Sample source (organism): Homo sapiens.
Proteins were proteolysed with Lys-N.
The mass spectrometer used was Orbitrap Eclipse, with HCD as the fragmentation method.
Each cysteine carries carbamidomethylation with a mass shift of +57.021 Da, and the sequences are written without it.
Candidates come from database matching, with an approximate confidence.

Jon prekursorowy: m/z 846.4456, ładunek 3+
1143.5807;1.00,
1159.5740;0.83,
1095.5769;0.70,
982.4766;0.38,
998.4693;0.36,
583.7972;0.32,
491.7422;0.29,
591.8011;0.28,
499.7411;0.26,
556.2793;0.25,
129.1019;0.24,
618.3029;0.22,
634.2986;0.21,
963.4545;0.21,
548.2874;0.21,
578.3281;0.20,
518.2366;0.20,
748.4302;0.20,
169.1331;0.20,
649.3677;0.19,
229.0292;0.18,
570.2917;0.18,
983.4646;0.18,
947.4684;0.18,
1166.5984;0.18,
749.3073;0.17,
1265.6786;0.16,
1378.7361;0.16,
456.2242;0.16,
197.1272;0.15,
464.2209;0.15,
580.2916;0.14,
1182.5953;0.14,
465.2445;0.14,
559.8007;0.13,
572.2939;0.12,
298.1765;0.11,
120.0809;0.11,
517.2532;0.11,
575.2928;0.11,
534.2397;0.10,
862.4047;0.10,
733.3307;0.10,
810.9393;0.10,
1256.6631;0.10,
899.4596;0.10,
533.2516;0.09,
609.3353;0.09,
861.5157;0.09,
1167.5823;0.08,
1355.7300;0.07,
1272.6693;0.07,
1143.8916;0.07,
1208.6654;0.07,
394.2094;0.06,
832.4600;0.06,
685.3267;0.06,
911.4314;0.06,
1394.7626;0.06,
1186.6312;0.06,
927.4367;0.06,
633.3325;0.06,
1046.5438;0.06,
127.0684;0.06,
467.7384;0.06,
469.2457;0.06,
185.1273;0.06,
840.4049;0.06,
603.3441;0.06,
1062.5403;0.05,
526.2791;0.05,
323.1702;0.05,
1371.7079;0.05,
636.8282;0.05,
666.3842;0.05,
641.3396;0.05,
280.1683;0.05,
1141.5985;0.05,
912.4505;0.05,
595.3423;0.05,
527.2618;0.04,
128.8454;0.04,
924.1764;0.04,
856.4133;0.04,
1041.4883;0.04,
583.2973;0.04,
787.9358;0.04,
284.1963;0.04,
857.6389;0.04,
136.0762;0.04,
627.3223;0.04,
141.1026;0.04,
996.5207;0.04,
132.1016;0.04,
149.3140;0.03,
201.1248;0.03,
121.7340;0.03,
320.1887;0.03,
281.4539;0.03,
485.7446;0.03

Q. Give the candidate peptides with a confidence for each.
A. KNSGMPPGAAAIAVLPVTLDTPM[Oxidation]NR (near certain)

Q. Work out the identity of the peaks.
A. 533.2516 (y4) | 634.2986 (y5) | 862.4047 (y7) | 963.4545 (y8) | 1062.5403 (y9) | 1159.5740 (y10) | 580.2916 (y10++) | 1272.6693 (y11) | 636.8282 (y11++) | 1371.7079 (y12) | 518.2366 (b5) | 840.4049 (b9) | 911.4314 (b10) | 456.2242 (b10++) | 982.4766 (b11) | 491.7422 (b11++) | 1095.5769 (b12) | 548.2874 (b12++) | 1166.5984 (b13) | 583.7972 (b13++) | 1265.6786 (b14) | 633.3325 (b14++) | 1378.7361 (b15) | 787.9358 (b17++) | 685.3267 (y6-CH4SO) | 899.4596 (y8-CH4SO) | 1208.6654 (y11-CH4SO) | 575.2928 (b13-NH3++) | 284.1963 (internal-IAV) | 298.1765 (internal-PVT) | 323.1702 (internal-PPGA) | 394.2094 (internal-PPGAA) | 465.2445 (internal-PPGAAA)

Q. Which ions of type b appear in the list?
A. b5, b9, b10, b11, b12, b13, b14, b15 and b17.

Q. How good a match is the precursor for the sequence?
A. Against the calculated m/z of 846.4453, the error is +0.3 ppm.

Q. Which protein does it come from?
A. Dihydropteridine reductase (QDPR, P09417), residues 167 to 191.